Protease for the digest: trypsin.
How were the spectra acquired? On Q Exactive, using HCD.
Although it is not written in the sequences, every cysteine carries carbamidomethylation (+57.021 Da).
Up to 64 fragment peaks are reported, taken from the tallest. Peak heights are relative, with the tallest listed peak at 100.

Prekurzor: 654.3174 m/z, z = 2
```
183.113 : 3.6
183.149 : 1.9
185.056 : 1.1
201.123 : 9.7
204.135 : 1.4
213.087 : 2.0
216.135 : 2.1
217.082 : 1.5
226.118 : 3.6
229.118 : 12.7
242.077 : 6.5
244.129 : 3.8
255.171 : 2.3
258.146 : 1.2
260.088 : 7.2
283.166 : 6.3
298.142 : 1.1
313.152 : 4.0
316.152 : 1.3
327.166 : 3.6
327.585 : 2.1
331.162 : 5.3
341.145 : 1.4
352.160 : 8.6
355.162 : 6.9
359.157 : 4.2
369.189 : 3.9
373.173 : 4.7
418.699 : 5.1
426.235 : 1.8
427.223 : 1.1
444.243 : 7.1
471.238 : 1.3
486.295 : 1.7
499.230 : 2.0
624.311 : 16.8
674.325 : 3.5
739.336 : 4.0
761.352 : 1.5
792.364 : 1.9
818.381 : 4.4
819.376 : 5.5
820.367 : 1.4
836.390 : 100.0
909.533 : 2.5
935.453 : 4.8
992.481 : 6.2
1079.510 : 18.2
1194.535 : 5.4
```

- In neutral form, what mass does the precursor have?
  The expression (m/z − 1.00728) × 2 evaluates to 1306.620 Da.

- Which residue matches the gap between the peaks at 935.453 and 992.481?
  Difference 57.028, in line with glycine (G) (residue mass 57.021).

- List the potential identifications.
  LDSGVPDRFTGSG
Match probability: 0.99

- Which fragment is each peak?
  y6 = 624.311 | y7 = 739.336 | y8 = 836.390 | y8²⁺ = 418.699 | y9 = 935.453 | y10 = 992.481 | y11 = 1079.510 | y12 = 1194.535 | b2 = 229.118 | b3 = 316.152 | b4 = 373.173 | y8-H2O = 818.381 | b3-H2O = 298.142 | b4-H2O = 355.162 | a2 = 201.123 | int(PD) = 213.087 | int(SGV-H2O) = 226.118 | int(DSG-H2O) = 242.077 | int(SGV) = 244.129 | int(DSG) = 260.088 | int(DSGV) = 359.157 | int(PDR) = 369.189 | int(PDRFTG) = 674.325

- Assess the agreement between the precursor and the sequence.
  That is an error of +3.7 ppm, since the calculated m/z is 654.3149.